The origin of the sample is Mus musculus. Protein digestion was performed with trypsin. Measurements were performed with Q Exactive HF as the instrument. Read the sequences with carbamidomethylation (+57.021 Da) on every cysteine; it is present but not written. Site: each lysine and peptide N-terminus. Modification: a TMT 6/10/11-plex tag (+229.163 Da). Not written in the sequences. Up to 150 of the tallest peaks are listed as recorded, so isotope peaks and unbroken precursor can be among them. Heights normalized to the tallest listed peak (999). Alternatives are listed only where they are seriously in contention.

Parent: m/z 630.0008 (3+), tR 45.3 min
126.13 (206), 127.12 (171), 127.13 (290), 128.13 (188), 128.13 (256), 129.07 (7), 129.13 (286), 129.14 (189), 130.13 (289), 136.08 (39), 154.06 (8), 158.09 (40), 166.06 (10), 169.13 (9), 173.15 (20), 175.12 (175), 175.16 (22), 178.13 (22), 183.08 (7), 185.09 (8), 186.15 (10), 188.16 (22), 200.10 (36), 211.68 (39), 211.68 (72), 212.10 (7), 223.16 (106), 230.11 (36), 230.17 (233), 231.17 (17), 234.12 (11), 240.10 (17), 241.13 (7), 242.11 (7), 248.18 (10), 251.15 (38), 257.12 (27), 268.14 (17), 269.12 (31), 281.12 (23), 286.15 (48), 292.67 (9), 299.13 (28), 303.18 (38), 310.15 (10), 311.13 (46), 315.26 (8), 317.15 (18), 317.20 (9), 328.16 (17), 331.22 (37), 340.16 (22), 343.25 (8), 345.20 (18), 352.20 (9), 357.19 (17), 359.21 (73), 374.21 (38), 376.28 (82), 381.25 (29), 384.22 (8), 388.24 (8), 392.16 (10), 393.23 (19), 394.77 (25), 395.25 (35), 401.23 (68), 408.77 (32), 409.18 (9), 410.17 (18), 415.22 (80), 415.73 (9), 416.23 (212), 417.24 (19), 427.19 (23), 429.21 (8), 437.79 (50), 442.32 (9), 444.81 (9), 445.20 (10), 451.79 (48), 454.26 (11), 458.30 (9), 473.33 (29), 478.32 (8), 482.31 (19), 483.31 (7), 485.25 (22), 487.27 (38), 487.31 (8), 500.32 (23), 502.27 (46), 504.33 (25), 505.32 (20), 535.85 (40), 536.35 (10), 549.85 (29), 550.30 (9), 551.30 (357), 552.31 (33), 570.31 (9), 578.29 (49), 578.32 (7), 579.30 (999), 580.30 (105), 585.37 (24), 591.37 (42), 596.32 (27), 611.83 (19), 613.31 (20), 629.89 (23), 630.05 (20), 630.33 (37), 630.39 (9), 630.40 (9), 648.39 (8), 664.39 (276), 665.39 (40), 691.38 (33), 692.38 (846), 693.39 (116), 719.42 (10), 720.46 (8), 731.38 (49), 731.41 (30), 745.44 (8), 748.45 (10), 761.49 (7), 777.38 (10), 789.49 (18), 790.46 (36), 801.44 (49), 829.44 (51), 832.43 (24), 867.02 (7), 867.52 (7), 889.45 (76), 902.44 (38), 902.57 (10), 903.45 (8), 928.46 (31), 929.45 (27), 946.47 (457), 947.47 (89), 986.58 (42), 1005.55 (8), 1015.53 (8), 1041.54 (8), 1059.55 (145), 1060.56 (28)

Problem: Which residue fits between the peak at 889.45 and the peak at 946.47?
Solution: gap=57.02; residue=glycine (G); residue mass=57.02

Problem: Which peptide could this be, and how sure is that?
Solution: EGYLHIGGTTQQAQR - 0.99

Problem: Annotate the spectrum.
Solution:
| m/z | ion |
|---|---|
| 126.13 | tag reporter |
| 127.12 | tag reporter |
| 127.13 | tag reporter |
| 128.13 | tag reporter |
| 128.13 | tag reporter |
| 129.13 | tag reporter |
| 129.14 | tag reporter |
| 130.13 | tag reporter |
| 136.08 | imm Y |
| 158.09 | y1-NH3 |
| 175.12 | y1 |
| 200.10 | internal QA |
| 212.10 | internal TQ-H2O |
| 223.16 | internal LH-CO |
| 230.11 | internal TQ |
| 230.17 | whole tag |
| 231.17 | whole tag iso1 |
| 251.15 | internal LH |
| 257.12 | internal QQ |
| 286.15 | y2-NH3 |
| 303.18 | y2 |
| 317.15 | internal GGTT |
| 328.16 | internal QQA |
| 331.22 | a1 |
| 357.19 | y3-NH3 |
| 359.21 | b1 |
| 374.21 | y3 |
| 388.24 | a2 |
| 415.22 | b5++ |
| 415.73 | b5++ iso1 |
| 416.23 | b2 |
| 417.24 | b2 iso1 |
| 429.21 | internal TQQA |
| 485.25 | y4-NH3 |
| 502.27 | y4 |
| 551.30 | a3 |
| 552.31 | a3 iso1 |
| 570.31 | b9-H2O++ |
| 579.30 | b3 |
| 580.30 | b3 iso1 |
| 613.31 | y5-NH3 |
| 664.39 | a4 |
| 665.39 | a4 iso1 |
| 692.38 | b4 |
| 693.39 | b4 iso1 |
| 731.38 | y6 |
| 801.44 | a5 |
| 829.44 | b5 |
| 832.43 | y7 |
| 889.45 | y8 |
| 928.46 | y9-H2O |
| 929.45 | y9-NH3 |
| 946.47 | y9 |
| 947.47 | y9 iso1 |
| 1041.54 | y10-H2O |
| 1059.55 | y10 |
| 1060.56 | y10 iso1 |